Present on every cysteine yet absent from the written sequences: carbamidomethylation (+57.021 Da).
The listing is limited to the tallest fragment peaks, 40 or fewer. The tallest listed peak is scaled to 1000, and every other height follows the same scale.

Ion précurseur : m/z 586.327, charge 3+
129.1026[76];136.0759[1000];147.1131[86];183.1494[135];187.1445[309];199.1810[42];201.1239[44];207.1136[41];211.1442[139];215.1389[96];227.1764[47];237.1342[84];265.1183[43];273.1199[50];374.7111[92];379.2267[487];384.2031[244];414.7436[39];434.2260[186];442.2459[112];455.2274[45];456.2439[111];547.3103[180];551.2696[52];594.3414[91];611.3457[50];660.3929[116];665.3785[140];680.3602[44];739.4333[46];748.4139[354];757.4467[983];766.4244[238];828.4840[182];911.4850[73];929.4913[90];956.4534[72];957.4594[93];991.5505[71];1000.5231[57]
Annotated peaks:
y1 +K	147.1131
y4 +SAE	434.2260
y5 +I	547.3103
y6 +L	660.3929
y7 +P	757.4467
y7(2+)	379.2267
y8 +A	828.4840
y8(2+)	414.7436
y9 +Y	991.5505
b2 +VH	237.1342
b3 +F	384.2031
b5 +PL	594.3414
b6 +A	665.3785
b7 +T	766.4244
b8 +Y	929.4913
b9 +A	1000.5231
y1-18	129.1026
y7-18	739.4333
b7-18	748.4139
b7-18(2+)	374.7111
b8-18	911.4850
b8-18(2+)	456.2439
int. PL-28	183.1494
int. LI-28	199.1810
int. IS	201.1239
int. PL	211.1442
int. LI	227.1764
int. TY	265.1183
imm. Y	136.0759
Putative IDs: {"VHFPLATYAPLISAEK": "very strong"}
PTMs: none
Molecular formula: C84H129N19O22
Monoisotopic mass: 1755.9560 Da
Cleavages seen: 11 of 15
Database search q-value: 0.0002
Source protein: Tubulin alpha chain (WBGene00089769, A0A2A6BEL8)
Location: 262-277
Protein's organism: Pristionchus pacificus
Measured neutral mass: 1755.959 Da

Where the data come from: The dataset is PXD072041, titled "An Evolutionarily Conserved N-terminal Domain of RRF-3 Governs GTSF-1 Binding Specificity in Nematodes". Species in the dataset: Caenorhabditis briggsae and Pristionchus pacificus. Recorded for this sample: material: whole animals (gravid adults); genotype: wild type; treatment: IgG control (rabbit IgG); time: adult; extract: immunoprecipitation. Protease used: trypsin. For these measurements the instrument was Q Exactive Plus and fragmentation was done by HCD.